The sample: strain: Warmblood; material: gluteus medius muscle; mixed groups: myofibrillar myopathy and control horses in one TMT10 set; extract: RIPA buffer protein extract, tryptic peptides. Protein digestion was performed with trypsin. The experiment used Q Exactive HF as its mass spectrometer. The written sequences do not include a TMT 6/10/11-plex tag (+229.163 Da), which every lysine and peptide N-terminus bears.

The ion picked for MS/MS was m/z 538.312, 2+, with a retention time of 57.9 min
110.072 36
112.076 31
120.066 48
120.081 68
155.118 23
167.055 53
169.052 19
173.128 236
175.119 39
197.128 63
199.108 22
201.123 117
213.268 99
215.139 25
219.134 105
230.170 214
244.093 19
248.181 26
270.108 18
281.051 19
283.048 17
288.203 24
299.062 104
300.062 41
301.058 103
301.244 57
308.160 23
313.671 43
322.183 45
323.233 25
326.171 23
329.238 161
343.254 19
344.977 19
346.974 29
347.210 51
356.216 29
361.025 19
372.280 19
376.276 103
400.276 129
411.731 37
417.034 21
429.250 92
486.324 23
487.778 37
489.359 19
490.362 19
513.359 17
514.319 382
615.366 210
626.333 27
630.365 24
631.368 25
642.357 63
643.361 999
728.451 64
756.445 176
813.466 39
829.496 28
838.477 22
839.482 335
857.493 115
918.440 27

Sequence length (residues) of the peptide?
Its length is 8 residues.

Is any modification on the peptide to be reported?
No modification to report.

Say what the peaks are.
m/z 120.066: y(1)
m/z 219.134: y(2)
m/z 329.238: b(1)
m/z 400.276: b(2)
m/z 514.319: b(3)
m/z 643.361: b(4)
m/z 756.445: b(5)
m/z 857.493: b(6)
m/z 201.123: y(2)-18
m/z 626.333: b(4)-17
m/z 839.482: b(6)-18
m/z 301.244: a(1)
m/z 372.280: a(2)
m/z 486.324: a(3)
m/z 615.366: a(4)
m/z 728.451: a(5)
m/z 829.496: a(6)
m/z 197.128: internal IT-18
m/z 215.139: internal IT
m/z 244.093: internal NE
m/z 230.170: tag ion

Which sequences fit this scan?
VANEITVT, 99%

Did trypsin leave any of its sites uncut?
Zero.

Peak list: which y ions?
y1 and y2.

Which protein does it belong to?
Lumican (LUM, A0A9L0T021), residues 347 to 354 (shared; other genes: 1).

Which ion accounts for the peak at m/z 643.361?
The m/z 643.361 peak is b(4), meaning the first 4 residues (VANE), charge 1+.